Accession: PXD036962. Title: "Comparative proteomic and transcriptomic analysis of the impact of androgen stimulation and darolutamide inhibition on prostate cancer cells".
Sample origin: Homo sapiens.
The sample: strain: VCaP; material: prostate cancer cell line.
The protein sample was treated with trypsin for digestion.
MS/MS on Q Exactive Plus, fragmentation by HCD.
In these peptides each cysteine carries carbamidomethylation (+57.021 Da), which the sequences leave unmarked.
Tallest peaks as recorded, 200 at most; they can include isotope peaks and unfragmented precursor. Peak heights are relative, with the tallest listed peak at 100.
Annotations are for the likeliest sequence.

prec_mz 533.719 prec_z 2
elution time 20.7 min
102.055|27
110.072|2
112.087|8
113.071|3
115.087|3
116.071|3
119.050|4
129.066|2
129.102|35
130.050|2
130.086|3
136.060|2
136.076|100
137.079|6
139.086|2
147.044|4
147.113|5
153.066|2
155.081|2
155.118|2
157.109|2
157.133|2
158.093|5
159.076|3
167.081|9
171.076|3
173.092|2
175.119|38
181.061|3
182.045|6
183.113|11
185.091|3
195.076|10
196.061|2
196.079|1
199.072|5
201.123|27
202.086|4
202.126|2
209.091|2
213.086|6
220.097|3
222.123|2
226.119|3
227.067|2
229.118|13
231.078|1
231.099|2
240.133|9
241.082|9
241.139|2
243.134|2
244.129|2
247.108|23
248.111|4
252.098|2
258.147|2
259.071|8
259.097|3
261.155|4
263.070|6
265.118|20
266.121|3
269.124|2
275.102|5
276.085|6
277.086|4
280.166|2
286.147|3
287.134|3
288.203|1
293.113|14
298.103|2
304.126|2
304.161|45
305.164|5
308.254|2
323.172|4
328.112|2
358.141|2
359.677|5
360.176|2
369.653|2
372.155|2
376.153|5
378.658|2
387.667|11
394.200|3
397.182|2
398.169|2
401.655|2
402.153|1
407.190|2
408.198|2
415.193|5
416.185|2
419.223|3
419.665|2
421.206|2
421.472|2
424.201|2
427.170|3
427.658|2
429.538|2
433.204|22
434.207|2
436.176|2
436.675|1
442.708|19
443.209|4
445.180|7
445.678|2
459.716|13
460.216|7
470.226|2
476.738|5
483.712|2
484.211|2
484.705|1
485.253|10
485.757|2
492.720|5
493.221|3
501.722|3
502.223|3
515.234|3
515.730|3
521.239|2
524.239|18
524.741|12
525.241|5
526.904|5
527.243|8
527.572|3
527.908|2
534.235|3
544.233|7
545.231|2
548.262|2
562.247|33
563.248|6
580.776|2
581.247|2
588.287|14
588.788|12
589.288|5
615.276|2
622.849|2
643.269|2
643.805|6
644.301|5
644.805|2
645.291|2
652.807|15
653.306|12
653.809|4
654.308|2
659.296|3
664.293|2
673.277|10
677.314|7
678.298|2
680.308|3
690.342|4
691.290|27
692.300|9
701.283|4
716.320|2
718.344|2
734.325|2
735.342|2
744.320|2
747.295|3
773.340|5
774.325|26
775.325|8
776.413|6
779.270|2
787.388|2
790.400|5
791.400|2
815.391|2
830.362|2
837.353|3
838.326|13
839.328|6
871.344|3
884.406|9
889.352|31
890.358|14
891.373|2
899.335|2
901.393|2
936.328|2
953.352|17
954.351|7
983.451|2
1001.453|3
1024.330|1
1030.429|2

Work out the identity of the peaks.
175.119 y1
304.161 y2
433.204 y3
562.247 y4
691.290 y5
838.326 y6
419.665 y6++
953.352 y7
229.118 b2
376.153 b3
157.109 y1-H2O
158.093 y1-NH3
286.147 y2-H2O
287.134 y2-NH3
415.193 y3-H2O
544.233 y4-H2O
673.277 y5-H2O
774.325 y6-CH4SO
387.667 y6-CH4SO++
889.352 y7-CH4SO
936.328 y7-NH3
358.141 b3-H2O
201.123 a2
501.722 p-CH4SO++
102.055 immonium E
112.087 immonium R-NH3
202.126 a2 isotope
305.164 y2 isotope
434.207 y3 isotope
502.223 p-CH4SO++ isotope
563.248 y4 isotope
775.325 y6-CH4SO isotope
839.328 y6 isotope
890.358 y7-CH4SO isotope
954.351 y7 isotope

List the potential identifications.
LDM[+15.9949]EEEER [0.99]